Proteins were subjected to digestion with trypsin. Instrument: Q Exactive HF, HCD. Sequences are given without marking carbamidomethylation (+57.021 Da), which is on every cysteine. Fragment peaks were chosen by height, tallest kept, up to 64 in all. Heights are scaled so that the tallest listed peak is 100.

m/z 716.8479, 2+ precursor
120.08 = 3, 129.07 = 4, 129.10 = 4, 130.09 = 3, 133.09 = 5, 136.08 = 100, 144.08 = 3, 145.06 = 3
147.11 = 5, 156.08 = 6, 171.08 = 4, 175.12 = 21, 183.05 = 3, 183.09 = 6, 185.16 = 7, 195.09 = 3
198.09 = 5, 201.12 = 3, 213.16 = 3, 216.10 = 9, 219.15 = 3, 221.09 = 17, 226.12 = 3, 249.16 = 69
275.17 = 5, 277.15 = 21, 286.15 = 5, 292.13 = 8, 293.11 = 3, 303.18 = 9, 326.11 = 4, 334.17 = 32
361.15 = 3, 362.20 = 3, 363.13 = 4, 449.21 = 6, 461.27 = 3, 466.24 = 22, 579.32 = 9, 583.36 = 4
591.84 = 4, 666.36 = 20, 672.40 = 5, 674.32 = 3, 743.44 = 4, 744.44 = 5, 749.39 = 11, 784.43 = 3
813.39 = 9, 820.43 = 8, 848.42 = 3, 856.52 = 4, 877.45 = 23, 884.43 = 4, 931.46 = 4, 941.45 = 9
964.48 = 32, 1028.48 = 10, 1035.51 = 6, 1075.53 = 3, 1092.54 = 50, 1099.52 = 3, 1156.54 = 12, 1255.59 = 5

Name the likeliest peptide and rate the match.
LYGASGAM(+15.99)SIYQR (confidence 0.99)

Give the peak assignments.
175.12: y1 +R
303.18: y2 +Q
466.24: y3 +Y
579.32: y4 +I
666.36: y5 +S
813.39: y6 +M(+15.99)
884.43: y7 +A
941.45: y8 +G
1028.48: y9 +S
1099.52: y10 +A
1156.54: y11 +G
277.15: b2 +LY
334.17: b3 +G
286.15: y2-NH3
449.21: y3-NH3
749.39: y6-CH4SO
820.43: y7-CH4SO
877.45: y8-CH4SO
964.48: y9-CH4SO
1035.51: y10-CH4SO
1092.54: y11-CH4SO
249.16: a2
129.07: internal GA
145.06: internal SG
198.09: internal GAS-H2O
201.12: internal SI
216.10: internal GAS
221.09: internal YG
292.13: internal YQ
363.13: internal SGAM(+15.99)
136.08: imm(Y)